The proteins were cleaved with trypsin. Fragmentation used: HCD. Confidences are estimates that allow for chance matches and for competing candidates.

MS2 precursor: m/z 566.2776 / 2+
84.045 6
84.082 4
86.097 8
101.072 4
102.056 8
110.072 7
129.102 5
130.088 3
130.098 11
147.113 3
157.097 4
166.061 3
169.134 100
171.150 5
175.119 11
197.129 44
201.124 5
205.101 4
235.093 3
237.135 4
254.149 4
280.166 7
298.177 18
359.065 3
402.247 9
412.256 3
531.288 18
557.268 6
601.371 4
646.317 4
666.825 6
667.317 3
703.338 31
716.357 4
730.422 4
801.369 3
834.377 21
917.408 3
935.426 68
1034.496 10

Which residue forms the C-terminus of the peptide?
It is arginine (R).

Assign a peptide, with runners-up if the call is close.
1. PVTMGDEGGLR	99%

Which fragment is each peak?
169.13 [a2], 935.43 [y9], 197.13 [b2], 703.34 [y7], 834.38 [y8], 531.29 [y5], 298.18 [b3], 175.12 [y1], 1034.50 [y10], 402.25 [y4], 86.10 [imm L/I], 102.06 [imm E], 280.17 [b3-H2O], 84.05 [imm E-H2O], 557.27 [parent-H2O^2], 201.12 [int(VT)], 646.32 [y6], 917.41 [y9-H2O]

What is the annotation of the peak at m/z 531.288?
Ion: y5. m/z: 531.288. Corresponds to the last 5 residues (EGGLR), charge 1+.

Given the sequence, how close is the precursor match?
m/z (calc) = 566.2768; error = +1.4 ppm.